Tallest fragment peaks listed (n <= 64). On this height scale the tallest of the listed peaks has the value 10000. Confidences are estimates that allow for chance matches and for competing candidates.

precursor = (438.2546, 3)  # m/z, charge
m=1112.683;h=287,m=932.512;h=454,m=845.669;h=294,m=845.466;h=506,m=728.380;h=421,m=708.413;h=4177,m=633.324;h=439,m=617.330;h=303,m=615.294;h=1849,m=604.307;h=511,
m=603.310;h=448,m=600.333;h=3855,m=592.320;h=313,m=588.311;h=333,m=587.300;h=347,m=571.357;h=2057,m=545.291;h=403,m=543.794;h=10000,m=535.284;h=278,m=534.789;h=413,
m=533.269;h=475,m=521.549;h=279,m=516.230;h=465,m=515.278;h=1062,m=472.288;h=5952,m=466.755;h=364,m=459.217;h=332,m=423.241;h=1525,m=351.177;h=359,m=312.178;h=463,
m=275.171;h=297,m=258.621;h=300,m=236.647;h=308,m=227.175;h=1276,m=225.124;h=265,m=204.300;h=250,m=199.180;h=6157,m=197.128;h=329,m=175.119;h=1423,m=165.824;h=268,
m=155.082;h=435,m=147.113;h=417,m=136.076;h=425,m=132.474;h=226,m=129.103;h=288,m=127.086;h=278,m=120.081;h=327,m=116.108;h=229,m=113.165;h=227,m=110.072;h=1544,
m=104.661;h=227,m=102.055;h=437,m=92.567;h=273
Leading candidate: ILGPSHHVPLSR, probability 99%
Modifications: none
Monoisotopic mass: 1311.7412 Da
Error: +0.6 ppm
Intensity explained: 77%
Bonds covered: 9 of 11
Source protein: Protein MEMO1 (MEMO1, Q9Y316)
Neutral mass: 1311.742 Da
Labelled peaks: 110.072 is imm(H); 127.086 is int(GP-28); 155.082 is int(GP); 175.119 is y1; 197.128 is int(VP); 199.180 is a2; 227.175 is b2; 236.647 is y4^2; 423.241 is y7^2; 466.755 is y8^2; 472.288 is y4; 515.278 is y9^2; 534.789 is y10-18^2; 535.284 is y10-17^2; 543.794 is y10^2; 571.357 is y5; 600.333 is y11^2; 708.413 is y6; 845.466 is y7; 932.512 is y8

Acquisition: The sample comes from Homo sapiens. Sample details: run type: fraction series; strain: Hep3B; material: cells; health: hepatocellular carcinoma; method: Q Exactive, data-dependent LC-MS/MS; fraction: fraction 13. The spectra were recorded with HCD fragmentation.